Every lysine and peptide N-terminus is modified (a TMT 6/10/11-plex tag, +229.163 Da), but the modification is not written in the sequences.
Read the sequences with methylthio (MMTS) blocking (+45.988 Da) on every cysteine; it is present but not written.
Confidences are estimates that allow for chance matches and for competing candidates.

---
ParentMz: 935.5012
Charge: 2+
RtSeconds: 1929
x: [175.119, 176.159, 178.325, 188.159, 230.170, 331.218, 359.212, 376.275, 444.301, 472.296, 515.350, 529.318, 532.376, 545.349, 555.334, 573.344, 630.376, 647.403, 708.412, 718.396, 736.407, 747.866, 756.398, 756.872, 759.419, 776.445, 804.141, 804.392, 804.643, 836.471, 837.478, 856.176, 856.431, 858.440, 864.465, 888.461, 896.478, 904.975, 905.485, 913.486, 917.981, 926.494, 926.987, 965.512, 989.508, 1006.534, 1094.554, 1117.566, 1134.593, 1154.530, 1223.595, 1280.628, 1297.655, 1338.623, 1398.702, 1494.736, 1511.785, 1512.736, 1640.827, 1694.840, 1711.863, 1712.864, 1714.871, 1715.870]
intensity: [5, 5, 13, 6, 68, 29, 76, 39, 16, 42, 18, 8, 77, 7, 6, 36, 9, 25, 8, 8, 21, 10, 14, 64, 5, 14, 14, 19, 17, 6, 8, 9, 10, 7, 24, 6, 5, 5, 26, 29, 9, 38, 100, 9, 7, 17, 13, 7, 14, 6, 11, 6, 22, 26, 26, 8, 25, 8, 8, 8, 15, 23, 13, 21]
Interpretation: ELTYQTEEDRK
Certainty: 99%
Runners-up: none
Modifications: only the fixed ones
Formula: C75[13C]8H134N18[15N]2O28
Share of listed intensity explained: 73%
Neutral mass: 1868.988 Da
Order not shown by the fragments: none
Marked peaks: parent-17^2 (926.987); y2 (532.376); b1 (359.212); whole tag (230.170); b2 (472.296); y1 (376.275); parent-18^2 (926.494); b3 (573.344); a1 (331.218); b9 (1338.623); y9 (1398.702); y5 (905.485); y10 (1511.785); y3 (647.403); b5 (864.465); y8 (1297.655); b4 (736.407); y2-17 (515.350); y6 (1006.534); a2 (444.301); y10^2 (756.398); y4 (776.445); y7 (1134.593); b7 (1094.554); b8 (1223.595); b10^2 (747.866); b6 (965.512); y3-17 (630.376); b10 (1494.736); b4-18 (718.396); a4 (708.412); y7-17 (1117.566); y6-17 (989.508); a3 (545.349); b3-18 (555.334); a5 (836.471); y5-17 (888.461); y8-17 (1280.628); y4-17 (759.419)

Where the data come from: Sample from Mus musculus. Sample conditions: strain: C57BL/6J; material: quadriceps muscle; extract: TiO2 phosphopeptide enrichment (acetyl-lysine flow-through); sex: male; mixed groups: young, aged, aged + Corylin, pooled reference. Digestion of the proteins employed trypsin. These spectra were measured on Orbitrap Fusion Lumos.